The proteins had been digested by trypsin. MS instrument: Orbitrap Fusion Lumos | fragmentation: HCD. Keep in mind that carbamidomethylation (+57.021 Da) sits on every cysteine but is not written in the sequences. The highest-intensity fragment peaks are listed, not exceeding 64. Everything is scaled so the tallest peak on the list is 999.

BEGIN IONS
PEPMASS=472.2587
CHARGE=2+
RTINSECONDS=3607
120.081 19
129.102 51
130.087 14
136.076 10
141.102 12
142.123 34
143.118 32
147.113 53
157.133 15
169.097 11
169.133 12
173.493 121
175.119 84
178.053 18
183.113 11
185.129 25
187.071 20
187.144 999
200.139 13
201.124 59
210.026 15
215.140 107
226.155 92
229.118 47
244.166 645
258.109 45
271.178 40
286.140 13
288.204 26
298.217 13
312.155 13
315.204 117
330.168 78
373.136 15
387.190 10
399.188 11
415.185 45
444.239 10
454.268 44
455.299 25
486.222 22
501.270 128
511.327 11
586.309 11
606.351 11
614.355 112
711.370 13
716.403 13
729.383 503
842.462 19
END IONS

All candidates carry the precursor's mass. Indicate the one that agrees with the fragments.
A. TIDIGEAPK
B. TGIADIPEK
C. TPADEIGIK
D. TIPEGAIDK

A - TIDIGEAPK. Matches among the b and y ions: 9 for A, 2 for B, 2 for C and 4 for D.

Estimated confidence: 99%
Matched peaks:
147.113: y1+ +K
244.166: y2+ +P
315.204: y3+ +A
501.270: y5+ +GE
614.355: y6+ +I
729.383: y7+ +D
842.462: y8+ +I
215.140: b2+ +TI
330.168: b3+ +D
129.102: y1-H2O+
130.087: y1-NH3+
226.155: y2-H2O+
711.370: y7-H2O+
312.155: b3-H2O+
187.144: a2+
141.102: internal AP-CO
169.097: internal AP
187.071: internal GE
201.124: internal ID-CO
229.118: internal ID
258.109: internal GEA
286.140: internal DIG
415.185: internal DIGE